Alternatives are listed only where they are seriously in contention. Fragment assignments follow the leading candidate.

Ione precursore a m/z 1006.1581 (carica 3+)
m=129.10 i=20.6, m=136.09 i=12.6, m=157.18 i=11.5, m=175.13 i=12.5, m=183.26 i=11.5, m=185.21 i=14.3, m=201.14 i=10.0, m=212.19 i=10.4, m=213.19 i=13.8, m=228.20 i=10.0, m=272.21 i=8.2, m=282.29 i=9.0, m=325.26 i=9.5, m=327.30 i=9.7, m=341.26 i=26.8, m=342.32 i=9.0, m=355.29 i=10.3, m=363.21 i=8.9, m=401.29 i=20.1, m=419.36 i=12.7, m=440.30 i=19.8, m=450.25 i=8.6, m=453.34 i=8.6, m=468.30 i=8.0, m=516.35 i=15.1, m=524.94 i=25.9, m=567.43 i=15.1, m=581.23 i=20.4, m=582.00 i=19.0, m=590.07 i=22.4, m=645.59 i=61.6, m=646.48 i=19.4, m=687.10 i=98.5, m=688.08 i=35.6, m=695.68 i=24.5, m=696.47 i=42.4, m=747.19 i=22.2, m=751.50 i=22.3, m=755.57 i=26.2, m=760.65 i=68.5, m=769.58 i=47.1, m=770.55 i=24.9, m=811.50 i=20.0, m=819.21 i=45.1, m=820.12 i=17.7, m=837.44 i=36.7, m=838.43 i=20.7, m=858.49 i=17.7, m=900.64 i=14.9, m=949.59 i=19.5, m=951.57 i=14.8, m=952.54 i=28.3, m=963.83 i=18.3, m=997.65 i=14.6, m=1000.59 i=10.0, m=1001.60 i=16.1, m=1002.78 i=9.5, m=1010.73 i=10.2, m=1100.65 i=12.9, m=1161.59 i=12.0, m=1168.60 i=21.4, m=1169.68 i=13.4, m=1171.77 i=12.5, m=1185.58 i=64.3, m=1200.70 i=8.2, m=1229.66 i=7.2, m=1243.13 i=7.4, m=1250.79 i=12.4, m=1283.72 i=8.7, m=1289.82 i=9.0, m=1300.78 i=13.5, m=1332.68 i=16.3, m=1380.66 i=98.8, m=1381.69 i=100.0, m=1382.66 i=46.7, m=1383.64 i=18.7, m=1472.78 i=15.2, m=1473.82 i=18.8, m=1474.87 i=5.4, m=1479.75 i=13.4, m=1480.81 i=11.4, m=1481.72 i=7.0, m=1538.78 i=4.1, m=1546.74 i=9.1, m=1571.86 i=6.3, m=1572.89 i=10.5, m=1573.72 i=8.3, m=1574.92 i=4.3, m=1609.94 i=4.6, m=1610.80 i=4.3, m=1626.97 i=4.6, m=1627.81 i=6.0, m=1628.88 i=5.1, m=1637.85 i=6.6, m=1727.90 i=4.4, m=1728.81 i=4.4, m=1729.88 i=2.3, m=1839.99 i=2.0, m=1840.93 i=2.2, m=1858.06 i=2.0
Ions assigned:
m/z 175.13: y1
m/z 401.29: y3
m/z 201.14: y3++
m/z 952.54: y8
m/z 1168.60: y10
m/z 1283.72: y11
m/z 1380.66: y12
m/z 1479.75: y13
m/z 1626.97: y14
m/z 1727.90: y15
m/z 1381.69: y25++
m/z 341.26: b3
m/z 837.44: b8
m/z 419.36: b8++
m/z 524.94: b10++
m/z 581.23: b11++
m/z 1289.82: b12
m/z 645.59: b12++
m/z 769.58: b14++
m/z 819.21: b15++
m/z 157.18: y1-H2O
m/z 1609.94: y14-NH3
m/z 687.10: b13-H2O++
m/z 760.65: b14-H2O++
m/z 858.49: b16-H2O++
m/z 129.10: a1
m/z 1161.59: b11 or b22++
m/z 1000.59: parent-H2O+++
m/z 838.43: b8 iso1
m/z 1169.68: y10 iso1
m/z 1480.81: y13 iso1
m/z 1610.80: y14-NH3 iso1
m/z 1728.81: y15 iso1
Peptide candidates:
- RPSGSQHSPNLQTFVPDTDGTVFFPER 99%
Calculated mass: 3015.4475 Da | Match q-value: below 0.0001 | Protein: Rho GTPase-activating protein 39 (Arhgap39, P59281) | Location: 240-266 | Order taken from the database: R1-P2, G4-S8, P9-N10, T18-D19, G20-F24, P25-E26

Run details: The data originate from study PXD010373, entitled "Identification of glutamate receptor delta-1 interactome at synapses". Sample origin: Mus musculus. The study maps proteins that bind the glutamate receptor delta-1 (GluD1) at developing synapses, to explain how it organises inhibitory synapses. GluD1 was immunoprecipitated from synaptic membrane fractions of postnatal day 15 mouse brains in three independent replicates, each compared with a control pull-down using total rabbit IgG. The sample: strain: Swiss; material: brain synaptic membrane fraction; time: postnatal day 15; extract: immunoprecipitation, on-bead tryptic digest. Proteins were cut into peptides with trypsin. Note that the data were acquired on Orbitrap Fusion Lumos with HCD fragmentation. MS2 resolution: low (0.5 m/z tolerance).